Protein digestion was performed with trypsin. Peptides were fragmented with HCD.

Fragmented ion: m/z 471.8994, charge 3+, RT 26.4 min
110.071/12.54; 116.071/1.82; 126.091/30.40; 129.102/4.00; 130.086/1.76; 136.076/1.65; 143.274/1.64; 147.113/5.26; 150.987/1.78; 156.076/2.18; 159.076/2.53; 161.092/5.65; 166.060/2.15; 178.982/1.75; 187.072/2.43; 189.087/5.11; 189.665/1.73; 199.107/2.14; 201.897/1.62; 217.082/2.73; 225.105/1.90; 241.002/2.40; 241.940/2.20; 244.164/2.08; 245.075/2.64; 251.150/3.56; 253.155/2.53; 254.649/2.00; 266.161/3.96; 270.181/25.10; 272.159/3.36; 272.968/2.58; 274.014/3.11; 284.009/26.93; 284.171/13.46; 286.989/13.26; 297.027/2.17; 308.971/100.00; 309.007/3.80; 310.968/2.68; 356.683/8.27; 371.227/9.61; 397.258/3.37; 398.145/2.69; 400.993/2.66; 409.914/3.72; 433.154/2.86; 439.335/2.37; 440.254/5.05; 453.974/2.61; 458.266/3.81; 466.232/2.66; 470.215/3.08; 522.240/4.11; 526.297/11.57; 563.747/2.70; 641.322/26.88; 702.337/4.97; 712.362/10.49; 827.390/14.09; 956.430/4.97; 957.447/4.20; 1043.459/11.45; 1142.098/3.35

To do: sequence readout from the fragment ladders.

The precursor ion at m/z 471.8994 carries charge 3+, so its neutral mass is 1412.676 Da.

From the C-terminus, the y series, with water plus one proton (19.018) as its origin:
y1 147.113: +128.095 = K
y2 284.171: +137.058 = H
y3 397.258: +113.087 = L/I
y4 526.297: +129.039 = E
y5 641.322: +115.025 = D
y6 712.362: +71.040 = A
y7 827.390: +115.028 = D
y8 956.430: +129.040 = E
y9 1043.459: +87.029 = S
Taking the last y ion from MH+ leaves 370.22 = residues not identified by this step

b fragments, read from the N-terminus, starting with one proton (1.007):
b2 270.181: +269.174 = a gap that fits L/I + R (order open)
b3 371.227: +101.046 = T
b4 458.266: +87.039 = S
b6 702.337: +244.071 = a gap that fits D + E, or M(+15.99) + P (order open)

These singly charged ions give only part of the sequence: [269.174]TSEDADELHK. Any L could be I.

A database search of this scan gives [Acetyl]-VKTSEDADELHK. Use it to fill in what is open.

The gap of 269.174 is [Acetyl]-VK, calculated 269.174.
Whole peptide: calculated 1412.678 Da, measured 1412.676.

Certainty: secure, 99%
Assigned peaks: 110.071 imm H, 129.102 y1-H2O, 130.086 y1-NH3, 147.113 y1, 159.076 int DA-CO, 161.092 int TS-CO, 187.072 int DA, 189.087 int TS, 217.082 int SE, 245.075 int ED, 251.150 int LH, 253.155 b2-NH3, 254.649 y4-H2O^2+, 266.161 y2-H2O, 270.181 b2, 284.171 y2, 356.683 y6^2+, 371.227 b3, 397.258 y3, 433.154 int TSED, 440.254 b4-H2O, 458.266 b4, 466.232 prec-NH3^3+, 470.215 y8-NH3^2+, 522.240 y9^2+, 526.297 y4, 563.747 y10-H2O^2+, 641.322 y5, 702.337 b6, 712.362 y6, 827.390 y7, 956.430 y8, 1043.459 y9